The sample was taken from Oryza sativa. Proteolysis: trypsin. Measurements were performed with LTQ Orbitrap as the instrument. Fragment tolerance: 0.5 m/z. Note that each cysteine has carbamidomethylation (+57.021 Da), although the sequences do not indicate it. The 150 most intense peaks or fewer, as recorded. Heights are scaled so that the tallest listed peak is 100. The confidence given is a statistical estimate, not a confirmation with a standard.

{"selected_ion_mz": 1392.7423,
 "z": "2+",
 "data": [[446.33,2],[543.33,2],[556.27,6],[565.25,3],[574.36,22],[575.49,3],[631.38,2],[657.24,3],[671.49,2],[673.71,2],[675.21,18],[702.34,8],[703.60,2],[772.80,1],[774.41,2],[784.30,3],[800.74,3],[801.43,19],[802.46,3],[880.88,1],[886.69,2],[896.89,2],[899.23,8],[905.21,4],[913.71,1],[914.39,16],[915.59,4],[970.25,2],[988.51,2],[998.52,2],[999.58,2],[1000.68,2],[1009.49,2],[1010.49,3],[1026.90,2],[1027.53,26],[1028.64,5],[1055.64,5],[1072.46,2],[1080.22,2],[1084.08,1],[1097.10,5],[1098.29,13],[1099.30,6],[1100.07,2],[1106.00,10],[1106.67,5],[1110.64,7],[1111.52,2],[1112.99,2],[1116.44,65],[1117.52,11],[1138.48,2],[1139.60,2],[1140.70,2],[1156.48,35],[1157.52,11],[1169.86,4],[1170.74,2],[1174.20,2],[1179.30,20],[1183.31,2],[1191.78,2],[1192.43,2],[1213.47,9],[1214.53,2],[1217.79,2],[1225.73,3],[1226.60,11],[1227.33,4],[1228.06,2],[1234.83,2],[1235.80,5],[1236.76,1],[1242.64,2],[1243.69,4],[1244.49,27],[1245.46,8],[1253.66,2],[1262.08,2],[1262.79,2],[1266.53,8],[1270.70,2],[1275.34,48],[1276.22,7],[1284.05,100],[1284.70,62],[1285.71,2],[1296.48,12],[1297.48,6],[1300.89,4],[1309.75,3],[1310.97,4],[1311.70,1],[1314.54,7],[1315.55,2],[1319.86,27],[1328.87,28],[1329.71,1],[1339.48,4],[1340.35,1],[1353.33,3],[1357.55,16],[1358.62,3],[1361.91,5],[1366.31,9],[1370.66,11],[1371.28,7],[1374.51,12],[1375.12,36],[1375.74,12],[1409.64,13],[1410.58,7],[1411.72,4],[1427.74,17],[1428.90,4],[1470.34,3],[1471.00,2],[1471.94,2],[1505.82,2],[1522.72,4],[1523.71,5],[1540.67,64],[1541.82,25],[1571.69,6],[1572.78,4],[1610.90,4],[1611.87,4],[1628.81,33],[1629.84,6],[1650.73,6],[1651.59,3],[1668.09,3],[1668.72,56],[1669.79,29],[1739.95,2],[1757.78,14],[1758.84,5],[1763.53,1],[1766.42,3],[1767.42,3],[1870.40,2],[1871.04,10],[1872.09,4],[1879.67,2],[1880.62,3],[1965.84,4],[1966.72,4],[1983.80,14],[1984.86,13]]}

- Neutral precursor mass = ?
  The calculation (m/z − 1.00728) × 2 returns 2783.470 Da.

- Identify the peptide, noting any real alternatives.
  ALNEHHVLLEGTLLKPNMVTPGSDAK [0.99]

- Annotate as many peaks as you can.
  b5+ = 565.25, y6+ = 574.36, y6+ M+1 = 575.49, y7-H2O+ = 657.24, y7+ = 675.21, b6+ = 702.34, b7-NH3+ = 784.30, b7+ = 801.43, b7+ M+1 = 802.46, y9+ = 905.21, b8+ = 914.39, b8+ M+1 = 915.59, b9-H2O+ = 1009.49, b9-NH3+ = 1010.49, b9+ = 1027.53, b9+ M+1 = 1028.64, y11-H2O+ = 1098.29, b20++ = 1106.00, y11+ = 1116.44, y11+ M+1 = 1117.52, b10-NH3+ = 1139.60, b10+ = 1156.48, b10+ M+1 = 1157.52, y22++ = 1179.30, b11+ = 1213.47, b11+ M+1 = 1214.53, y12-H2O+ or b23++ = 1226.60, y12+ = 1244.49, y12+ M+1 = 1245.46, b24++ = 1284.05, b12-H2O+ = 1296.48, b12+ = 1314.54, b12+ M+1 = 1315.55, b25++ = 1319.86, y13+ = 1357.55, y13+ M+1 = 1358.62, b13-H2O+ = 1409.64, b13+ = 1427.74, b13+ M+1 = 1428.90, b14-H2O+ = 1522.72, b14-NH3+ = 1523.71, b14+ = 1540.67, b14+ M+1 = 1541.82, y15+ = 1571.69, y15+ M+1 = 1572.78, y16+ = 1628.81, y16+ M+1 = 1629.84, b15-H2O+ = 1650.73, b15-H2O+ M+1 = 1651.59, b15+ = 1668.72, b15+ M+1 = 1669.79, y17+ = 1757.78, y17+ M+1 = 1758.84, y18+ = 1871.04, y18+ M+1 = 1872.09, y19+ = 1983.80, y19+ M+1 = 1984.86

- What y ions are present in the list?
  y6, y7, y9, y11, y12, y13, y15, y16, y17, y18, y19 and y22.

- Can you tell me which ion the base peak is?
  The peak at m/z 1284.05 is assigned to b24++, which represents the first 24 residues (ALNEHHVLLEGTLLKPNMVTPGSD), charge 2+.

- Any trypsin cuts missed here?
  Missed cleavages: none.

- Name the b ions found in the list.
  b5, b6, b7, b8, b9, b10, b11, b12, b13, b14, b15, b20, b24 and b25.